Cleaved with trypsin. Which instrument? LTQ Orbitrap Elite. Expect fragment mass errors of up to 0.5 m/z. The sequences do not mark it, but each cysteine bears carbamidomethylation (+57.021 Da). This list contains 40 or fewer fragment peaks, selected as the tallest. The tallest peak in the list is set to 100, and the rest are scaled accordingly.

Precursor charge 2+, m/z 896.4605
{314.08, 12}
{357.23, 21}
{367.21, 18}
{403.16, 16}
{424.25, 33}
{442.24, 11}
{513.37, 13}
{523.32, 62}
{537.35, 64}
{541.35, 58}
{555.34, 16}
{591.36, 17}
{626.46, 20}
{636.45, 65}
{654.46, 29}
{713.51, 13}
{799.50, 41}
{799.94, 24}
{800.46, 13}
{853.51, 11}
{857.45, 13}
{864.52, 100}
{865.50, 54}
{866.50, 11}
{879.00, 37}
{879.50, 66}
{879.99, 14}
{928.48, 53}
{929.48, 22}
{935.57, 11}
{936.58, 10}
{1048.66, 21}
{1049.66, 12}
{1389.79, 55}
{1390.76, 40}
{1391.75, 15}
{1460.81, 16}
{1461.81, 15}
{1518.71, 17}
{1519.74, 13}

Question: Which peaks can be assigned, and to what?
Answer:
* 864.52 = y8
* 935.57 = y9 +A
* 1048.66 = y10 +L
* 1389.79 = y13 +PED
* 1460.81 = y14 +A
* 799.50 = y15 2+ +H
* 403.16 = b4
* 857.45 = b8
* 928.48 = b9 +A
* 513.37 = b10 2+ +P
* 1518.71 = b15
* 555.34 = y5-H2O
* 314.08 = b3-H2O
* 865.50 = y8 iso1
* 929.48 = b9 iso1
* 1049.66 = y10 iso1
* 1390.76 = y13 iso1
* 1461.81 = y14 iso1
* 1519.74 = b15 iso1

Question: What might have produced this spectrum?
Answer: {"GHHAPEDLAPPPAIDVR": "very strong, 99%"}

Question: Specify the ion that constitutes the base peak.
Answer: The m/z 864.52 peak is y8, meaning the last 8 residues (PPPAIDVR), charge 1+.

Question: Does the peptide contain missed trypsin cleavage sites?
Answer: Zero missed sites.

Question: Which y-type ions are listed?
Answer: y8, y9, y10, y13, y14 and y15.

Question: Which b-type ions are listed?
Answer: b4, b8, b9, b10 and b15.